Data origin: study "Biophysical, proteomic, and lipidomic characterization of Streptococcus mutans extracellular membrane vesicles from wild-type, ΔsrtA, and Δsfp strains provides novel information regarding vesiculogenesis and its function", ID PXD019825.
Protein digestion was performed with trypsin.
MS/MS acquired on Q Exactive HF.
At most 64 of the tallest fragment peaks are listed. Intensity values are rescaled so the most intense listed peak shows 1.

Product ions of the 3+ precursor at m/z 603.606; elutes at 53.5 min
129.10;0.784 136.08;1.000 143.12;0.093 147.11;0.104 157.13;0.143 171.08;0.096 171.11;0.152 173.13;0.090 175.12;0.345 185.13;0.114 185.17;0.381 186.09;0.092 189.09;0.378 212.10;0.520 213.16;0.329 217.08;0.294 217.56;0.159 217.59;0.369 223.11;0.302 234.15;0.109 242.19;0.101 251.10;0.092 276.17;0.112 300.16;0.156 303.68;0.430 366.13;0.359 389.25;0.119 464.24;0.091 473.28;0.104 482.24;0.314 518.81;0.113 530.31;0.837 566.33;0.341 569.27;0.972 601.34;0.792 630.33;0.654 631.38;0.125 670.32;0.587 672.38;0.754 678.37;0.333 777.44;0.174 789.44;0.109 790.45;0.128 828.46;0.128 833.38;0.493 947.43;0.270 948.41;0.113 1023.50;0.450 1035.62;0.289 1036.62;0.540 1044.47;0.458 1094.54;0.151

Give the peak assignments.
136.08 [imm(Y)], 569.27 [y(5)+], 670.32 [y(6)+], 833.38 [y(7)+], 1044.47 [y(9)+], 189.09 [a(2)+], 175.12 [y(1)+], 482.24 [y(4)+], 217.08 [b(2)+], 947.43 [y(8)+]

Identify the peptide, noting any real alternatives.
SEGNYITPNYTSYSGR
Match probability: 0.99
Likely co-fragmented peptide: LADMVTLTESK, charge 2, m/z 604.32; its peaks: 147.11 [y(1)+], 185.13 [b(2)+], 234.15 [y(2)+], 300.16 [b(3)+], 464.24 [y(4)+], 678.37 [y(6)+], 777.44 [y(7)+], 1023.50 [y(9)+], 1094.54 [y(10)+]